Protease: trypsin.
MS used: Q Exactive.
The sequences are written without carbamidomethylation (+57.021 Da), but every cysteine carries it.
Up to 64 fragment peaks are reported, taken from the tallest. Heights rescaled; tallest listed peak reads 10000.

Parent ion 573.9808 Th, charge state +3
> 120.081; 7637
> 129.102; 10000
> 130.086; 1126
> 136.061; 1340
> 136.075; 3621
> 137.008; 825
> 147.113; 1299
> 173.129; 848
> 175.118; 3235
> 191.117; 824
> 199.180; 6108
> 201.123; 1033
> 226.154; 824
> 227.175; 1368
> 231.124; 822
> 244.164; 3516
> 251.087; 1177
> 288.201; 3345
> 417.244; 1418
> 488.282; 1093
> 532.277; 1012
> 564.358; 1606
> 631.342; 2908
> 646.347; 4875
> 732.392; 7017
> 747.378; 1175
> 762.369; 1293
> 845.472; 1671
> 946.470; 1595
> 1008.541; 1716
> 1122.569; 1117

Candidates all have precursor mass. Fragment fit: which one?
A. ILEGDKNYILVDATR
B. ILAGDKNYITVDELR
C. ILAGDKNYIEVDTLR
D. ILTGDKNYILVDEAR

ILAGDKNYITVDELR, candidate B. Ion types: b and y; matched: 3 for A, 11 for B, 8 for C and 3 for D.

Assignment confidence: 0.99
Assignments:
mz,ion
136.075,Y immonium
173.129,int TV-CO
175.118,y1
199.180,a2
201.123,int TV
227.175,b2
288.201,y2
417.244,y3
532.277,y4
631.342,y5
732.392,y6
747.378,y13++
845.472,y7
1008.541,y8
1122.569,y9